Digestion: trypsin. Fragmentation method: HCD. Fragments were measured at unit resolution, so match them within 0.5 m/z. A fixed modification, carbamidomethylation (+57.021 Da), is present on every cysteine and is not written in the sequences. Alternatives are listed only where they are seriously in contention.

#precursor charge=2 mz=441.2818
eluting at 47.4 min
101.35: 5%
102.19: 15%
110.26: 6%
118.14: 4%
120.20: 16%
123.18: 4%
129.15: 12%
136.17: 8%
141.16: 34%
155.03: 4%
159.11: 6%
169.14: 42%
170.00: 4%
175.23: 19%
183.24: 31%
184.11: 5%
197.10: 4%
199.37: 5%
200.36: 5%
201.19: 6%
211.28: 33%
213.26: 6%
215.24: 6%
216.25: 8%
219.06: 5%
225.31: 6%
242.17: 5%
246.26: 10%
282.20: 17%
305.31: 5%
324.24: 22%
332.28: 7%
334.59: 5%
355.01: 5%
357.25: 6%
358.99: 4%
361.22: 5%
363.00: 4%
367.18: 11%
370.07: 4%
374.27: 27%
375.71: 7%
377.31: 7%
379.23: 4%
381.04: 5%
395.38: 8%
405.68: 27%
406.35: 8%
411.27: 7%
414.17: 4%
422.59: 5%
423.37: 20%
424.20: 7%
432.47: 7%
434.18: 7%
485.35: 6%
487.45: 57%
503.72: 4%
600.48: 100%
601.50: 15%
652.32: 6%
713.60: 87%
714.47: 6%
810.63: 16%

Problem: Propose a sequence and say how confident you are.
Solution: {"APLLIQAR": "confident, 99%"}

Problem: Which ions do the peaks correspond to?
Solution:
141.16 a2
169.14 b2
175.23 y1
246.26 y2
282.20 b3
374.27 y3
377.31 b4-H2O
395.38 b4
487.45 y4
600.48 y5
601.50 y5 M+1
713.60 y6
714.47 y6 M+1
810.63 y7

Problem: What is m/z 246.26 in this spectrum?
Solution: At m/z 246.26: y2, corresponding to the last 2 residues (AR), charge 1+.

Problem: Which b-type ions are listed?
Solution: b2, b3 and b4.

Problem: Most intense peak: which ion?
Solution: The identity of the m/z 600.48 peak is y5: the last 5 residues (LIQAR), charge 1+.

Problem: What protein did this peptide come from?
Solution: G5 domain-containing protein (DR_0009, Q9RYE0), residues 93 to 100.